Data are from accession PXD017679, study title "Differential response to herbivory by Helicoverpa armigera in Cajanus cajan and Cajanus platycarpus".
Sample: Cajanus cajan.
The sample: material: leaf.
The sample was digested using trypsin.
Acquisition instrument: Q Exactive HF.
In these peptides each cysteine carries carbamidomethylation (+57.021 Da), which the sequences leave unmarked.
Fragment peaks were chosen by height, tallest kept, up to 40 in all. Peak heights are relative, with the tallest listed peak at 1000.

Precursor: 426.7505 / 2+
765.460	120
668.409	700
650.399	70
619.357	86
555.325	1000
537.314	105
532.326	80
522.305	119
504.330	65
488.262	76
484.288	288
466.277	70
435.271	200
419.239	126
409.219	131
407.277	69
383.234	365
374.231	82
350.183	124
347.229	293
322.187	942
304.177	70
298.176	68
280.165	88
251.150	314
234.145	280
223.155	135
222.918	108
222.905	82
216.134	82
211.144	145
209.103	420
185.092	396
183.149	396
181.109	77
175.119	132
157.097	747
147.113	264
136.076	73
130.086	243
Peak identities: y1 +K (147.113), y2 +S (234.145), y3 +L (347.229), y4 +H (484.288), y5 +A (555.325), y6 +I (668.409), y7 +P (765.460), y7^2+ (383.234), b2 +SP (185.092), b3 +I (298.176), b6 +AHL (619.357), y1-NH3 (130.086), y2-H2O (216.134), y4-H2O (466.277), y5-H2O (537.314), y6-H2O (650.399), y7-H2O^2+ (374.231), b3-H2O (280.165), b5-H2O (488.262), a2 (157.097), int(AH-CO) (181.109), int(PI-CO) (183.149), int(AH) (209.103), int(PI) (211.144), int(HL-CO) (223.155), int(HL) (251.150), int(IAH) (322.187), int(AHLS) (409.219), int(PIAH) (419.239), int(IAHL) (435.271), int(PIAHL) (532.326)
Possible peptides:
1. SPIAHLSK 99%
Molecular formula: C38H65N11O11
Monoisotopic mass: 851.4865 Da
Error: -0.1 ppm
Matched intensity: 91%
Backbone bonds with an ion: 7 of 7
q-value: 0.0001
Protein match: acylaminoacyl-peptidase (KK1_040596, A0A151R6E1)
Order taken from the database: none